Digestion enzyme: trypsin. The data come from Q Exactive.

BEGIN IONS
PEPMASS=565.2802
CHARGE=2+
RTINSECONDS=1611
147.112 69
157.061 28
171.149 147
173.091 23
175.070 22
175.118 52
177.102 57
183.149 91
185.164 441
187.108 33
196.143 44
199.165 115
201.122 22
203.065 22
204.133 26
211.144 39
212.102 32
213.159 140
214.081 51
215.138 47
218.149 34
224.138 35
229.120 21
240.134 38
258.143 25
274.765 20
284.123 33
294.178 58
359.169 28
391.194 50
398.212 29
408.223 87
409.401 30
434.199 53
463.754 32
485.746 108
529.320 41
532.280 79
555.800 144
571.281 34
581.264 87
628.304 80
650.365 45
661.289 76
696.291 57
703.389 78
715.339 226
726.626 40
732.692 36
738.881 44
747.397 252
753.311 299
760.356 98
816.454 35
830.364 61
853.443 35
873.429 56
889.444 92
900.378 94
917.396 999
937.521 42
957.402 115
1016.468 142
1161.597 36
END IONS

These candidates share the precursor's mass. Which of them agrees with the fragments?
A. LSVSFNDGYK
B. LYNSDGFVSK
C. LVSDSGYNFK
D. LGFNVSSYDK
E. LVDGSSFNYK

It's C: LVSDSGYNFK. b and y ions matched to peaks: 4 for A, 3 for B, 10 for C, 2 for D and 5 for E.

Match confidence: 99%
Fragment ions: 917.396 is y8+, 185.164 is a2+, 715.339 is y6+, 1016.468 is y9+, 213.159 is b2+, 900.378 is y8-NH3+, 408.223 is y3+, 628.304 is y5+, 147.112 is y1+, 830.364 is y7+, 294.178 is y2+, 391.194 is y3-NH3+, 571.281 is y4+, 187.108 is internal-VS, 203.065 is internal-SD
Likely interfering peptide: SSGFGDFGSDR, 2+, precursor 566.24. Ions: 175.070 is b2+, 175.118 is y1+, 434.199 is y4+, 581.264 is y5+, 696.291 is y6+, 753.311 is y7+, 957.402 is y9+